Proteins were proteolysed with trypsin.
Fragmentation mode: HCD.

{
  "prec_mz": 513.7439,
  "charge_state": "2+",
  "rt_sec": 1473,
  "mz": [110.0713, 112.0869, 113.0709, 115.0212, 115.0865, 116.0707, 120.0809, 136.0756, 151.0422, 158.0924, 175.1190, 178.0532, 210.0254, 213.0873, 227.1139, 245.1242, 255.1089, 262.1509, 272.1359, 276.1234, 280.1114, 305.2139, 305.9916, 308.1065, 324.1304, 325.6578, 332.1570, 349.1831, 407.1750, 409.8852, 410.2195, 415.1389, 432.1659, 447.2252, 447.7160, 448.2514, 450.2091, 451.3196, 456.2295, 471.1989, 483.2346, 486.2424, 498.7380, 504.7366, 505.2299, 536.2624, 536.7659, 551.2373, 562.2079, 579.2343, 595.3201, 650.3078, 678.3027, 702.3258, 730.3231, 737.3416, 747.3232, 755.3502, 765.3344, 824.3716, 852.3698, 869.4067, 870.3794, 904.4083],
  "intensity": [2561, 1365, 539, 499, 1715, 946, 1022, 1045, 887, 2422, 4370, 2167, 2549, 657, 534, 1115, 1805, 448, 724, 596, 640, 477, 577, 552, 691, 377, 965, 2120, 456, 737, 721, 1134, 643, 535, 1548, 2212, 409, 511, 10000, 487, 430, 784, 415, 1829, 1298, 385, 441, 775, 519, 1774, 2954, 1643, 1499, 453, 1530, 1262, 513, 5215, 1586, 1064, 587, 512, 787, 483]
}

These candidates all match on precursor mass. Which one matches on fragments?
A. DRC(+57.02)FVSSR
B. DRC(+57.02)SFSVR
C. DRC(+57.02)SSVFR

A: DRC(+57.02)FVSSR. Count of matched b and y ions: 13 for A, 7 for B and 7 for C.

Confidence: 0.99
Peak identities:
mz,ion
112.0869,imm R-NH3
120.0809,imm F
158.0924,y1-NH3
175.1190,y1
245.1242,y2-NH3
255.1089,b2-NH3
262.1509,y2
272.1359,b2
280.1114,internal-C(+57.02)F-CO
308.1065,internal-C(+57.02)F
332.1570,y3-NH3
349.1831,y3
407.1750,internal-C(+57.02)FV
415.1389,b3-NH3
432.1659,b3
447.2252,y7-H2O 2+
447.7160,y7-NH3 2+
448.2514,y4
456.2295,y7 2+
504.7366,precursor-H2O 2+
505.2299,precursor-NH3 2+
551.2373,a4
562.2079,b4-NH3
579.2343,b4
595.3201,y5
650.3078,a5
678.3027,b5
737.3416,y6-H2O
747.3232,b6-H2O
755.3502,y6
765.3344,b6
824.3716,a7
852.3698,b7